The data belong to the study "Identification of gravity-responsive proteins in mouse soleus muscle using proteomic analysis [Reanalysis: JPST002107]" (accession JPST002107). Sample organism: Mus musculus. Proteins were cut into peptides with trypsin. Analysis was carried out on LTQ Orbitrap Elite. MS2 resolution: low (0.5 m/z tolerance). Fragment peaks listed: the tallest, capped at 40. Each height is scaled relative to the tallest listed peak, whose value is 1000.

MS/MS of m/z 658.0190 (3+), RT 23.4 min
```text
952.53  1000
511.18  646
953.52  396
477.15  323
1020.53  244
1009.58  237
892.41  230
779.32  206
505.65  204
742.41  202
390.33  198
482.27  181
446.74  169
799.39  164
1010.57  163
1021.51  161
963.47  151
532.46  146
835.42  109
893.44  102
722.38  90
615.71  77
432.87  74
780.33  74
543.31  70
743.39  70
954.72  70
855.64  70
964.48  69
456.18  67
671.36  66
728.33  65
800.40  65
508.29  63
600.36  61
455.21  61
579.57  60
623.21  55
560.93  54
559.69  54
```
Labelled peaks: b_7++ at 390.33; b_8++ at 446.74; y_4 at 456.18; y_9++ at 477.15; b_4 at 508.29; b_9++ at 511.18; y_5 at 543.31; y_6 at 671.36; y_7 at 742.41; y_7 iso1 at 743.39; b_7 at 779.32; b_7 iso1 at 780.33; b_8 at 892.41; b_8 iso1 at 893.44; y_9 at 952.53; y_9 iso1 at 953.52; b_9 at 1020.53; b_9 iso1 at 1021.51
Peptide matches:
1. (cam)-KGQHAAEIQPLAQSHATK (confidence 50%)
2. KGQH(cam)AAEIQPLAQSHATK (confidence 15%)
3. K(cam)GQHAAEIQPLAQSHATK (confidence 10%)
Same sequence; the site is what is uncertain.